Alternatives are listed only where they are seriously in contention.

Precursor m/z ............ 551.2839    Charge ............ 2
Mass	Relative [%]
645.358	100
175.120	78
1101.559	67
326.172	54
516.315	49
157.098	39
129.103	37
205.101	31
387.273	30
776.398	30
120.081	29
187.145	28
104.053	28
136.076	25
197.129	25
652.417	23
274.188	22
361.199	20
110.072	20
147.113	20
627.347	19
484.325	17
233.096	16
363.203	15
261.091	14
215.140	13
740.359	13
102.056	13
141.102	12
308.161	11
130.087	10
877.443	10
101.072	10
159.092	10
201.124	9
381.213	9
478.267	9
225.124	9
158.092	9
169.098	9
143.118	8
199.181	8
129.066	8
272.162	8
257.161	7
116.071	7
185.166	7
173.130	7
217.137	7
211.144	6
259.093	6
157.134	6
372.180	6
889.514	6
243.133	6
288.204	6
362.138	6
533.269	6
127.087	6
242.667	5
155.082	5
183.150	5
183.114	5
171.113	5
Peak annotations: 175.12: y1 +R; 274.19: y2 +V; 387.27: y3 +L; 516.32: y4 +E; 645.36: y5 +E; 776.40: y6 +M; 877.44: y7 +T; 225.12: b2 +[Gln->pyro-Glu]-QI; 326.17: b3 +T; 158.09: y1-17; 257.16: y2-17; 627.35: y5-18; 308.16: b3-18; 197.13: a2; 1101.56: prec; 187.15: int IT-28; 205.10: int TM-28; 215.14: int IT; 233.10: int TM; 243.13: int EL; 259.09: int EE; 261.09: int ME; 362.14: int TME; 372.18: int EEL; 101.07: immonium Q; 102.06: immonium E; 104.05: immonium M
Candidate sequences:
  [Gln->pyro-Glu]-QITMEELVR [99%]
Molecular formula: C47H80N12O16S
Error: -0.3 ppm
Intensity explained: 61%
Cleavages seen: 7 of 8
Observed mass: 1100.553 Da

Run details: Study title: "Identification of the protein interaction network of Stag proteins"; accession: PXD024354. Taxonomy: Homo sapiens. Sample details: strain: HCT116 RAD21-mAID-mClover OsTIR1; material: chromatin-bound protein immunoprecipitate. Enzymatic digestion was performed using trypsin. Instrument used: Q Exactive. Where isotope peaks gave a fragment's charge, it was converted to its singly charged m/z.